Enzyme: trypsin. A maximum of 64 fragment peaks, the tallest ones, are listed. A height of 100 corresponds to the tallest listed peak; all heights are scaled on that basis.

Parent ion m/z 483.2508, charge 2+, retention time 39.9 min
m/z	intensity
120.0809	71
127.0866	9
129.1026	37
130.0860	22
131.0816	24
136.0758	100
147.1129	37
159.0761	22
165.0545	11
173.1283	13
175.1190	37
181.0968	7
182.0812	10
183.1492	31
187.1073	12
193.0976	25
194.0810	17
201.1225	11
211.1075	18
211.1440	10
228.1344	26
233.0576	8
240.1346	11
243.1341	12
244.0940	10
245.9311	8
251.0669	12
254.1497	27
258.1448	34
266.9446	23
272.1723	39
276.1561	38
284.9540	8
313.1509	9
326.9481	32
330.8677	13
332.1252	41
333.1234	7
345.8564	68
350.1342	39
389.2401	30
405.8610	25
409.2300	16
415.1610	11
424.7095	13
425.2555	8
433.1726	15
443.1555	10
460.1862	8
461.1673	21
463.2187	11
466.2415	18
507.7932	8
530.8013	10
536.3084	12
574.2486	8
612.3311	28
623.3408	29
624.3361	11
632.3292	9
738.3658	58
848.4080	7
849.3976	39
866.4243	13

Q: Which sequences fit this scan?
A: VQDSFLEK
Posterior probability: 0.99

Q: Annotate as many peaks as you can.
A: 120.0809 imm(F) | 129.1026 y1-H2O | 130.0860 y1-NH3 | 147.1129 y1 | 211.1075 b2-NH3 | 228.1344 b2 | 258.1448 y2-H2O | 276.1561 y2 | 332.1252 internal DSF-H2O | 350.1342 internal DSF | 389.2401 y3 | 424.7095 y7-H2O++ | 463.2187 internal DSFL | 536.3084 y4 | 623.3408 y5 | 738.3658 y6 | 848.4080 y7-H2O | 849.3976 y7-NH3 | 866.4243 y7

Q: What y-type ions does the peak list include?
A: y1, y2, y3, y4, y5, y6 and y7.

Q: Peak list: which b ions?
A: b2.